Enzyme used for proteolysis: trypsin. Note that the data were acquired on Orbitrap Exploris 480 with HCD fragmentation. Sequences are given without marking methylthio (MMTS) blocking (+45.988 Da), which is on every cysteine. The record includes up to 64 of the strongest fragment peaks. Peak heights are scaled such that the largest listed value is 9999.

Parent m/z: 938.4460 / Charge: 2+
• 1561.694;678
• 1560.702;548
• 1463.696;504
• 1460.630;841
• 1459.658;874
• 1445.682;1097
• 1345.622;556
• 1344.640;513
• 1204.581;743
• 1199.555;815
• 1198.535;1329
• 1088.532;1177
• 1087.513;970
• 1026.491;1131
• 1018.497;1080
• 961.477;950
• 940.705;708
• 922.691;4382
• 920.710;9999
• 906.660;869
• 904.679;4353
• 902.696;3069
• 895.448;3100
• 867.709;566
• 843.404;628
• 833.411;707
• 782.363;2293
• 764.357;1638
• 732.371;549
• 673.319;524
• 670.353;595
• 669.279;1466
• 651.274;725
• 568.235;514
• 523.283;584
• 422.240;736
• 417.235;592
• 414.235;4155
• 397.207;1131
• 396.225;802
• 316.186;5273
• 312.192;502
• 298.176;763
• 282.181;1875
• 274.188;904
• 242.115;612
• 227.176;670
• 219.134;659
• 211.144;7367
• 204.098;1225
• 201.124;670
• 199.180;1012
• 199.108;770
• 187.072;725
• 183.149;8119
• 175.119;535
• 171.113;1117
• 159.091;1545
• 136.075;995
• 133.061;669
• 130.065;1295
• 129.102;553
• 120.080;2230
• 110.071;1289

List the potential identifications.
DLDSHTLIMGDFNTPLS [99%]

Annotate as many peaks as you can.
110.071	immonium H
120.080	immonium F
201.124	a2
219.134	y2
298.176	y3-H2O
312.192	internal-TPL
316.186	y3
417.235	y4
568.235	b5
651.274	b6-H2O
669.279	b6
673.319	b12++
764.357	b7-H2O
782.363	b7
895.448	b8
1026.491	b9
1198.535	b11
1345.622	b12
1445.682	y13
1459.658	b13
1560.702	b14
1561.694	b14 M+1

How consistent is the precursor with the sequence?
m/z (calc) = 938.4433; error = +2.9 ppm.

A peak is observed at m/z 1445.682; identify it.
m/z: 1445.682 | Ion: y13 | Description: the last 13 residues (HTLIMGDFNTPLS), charge 1+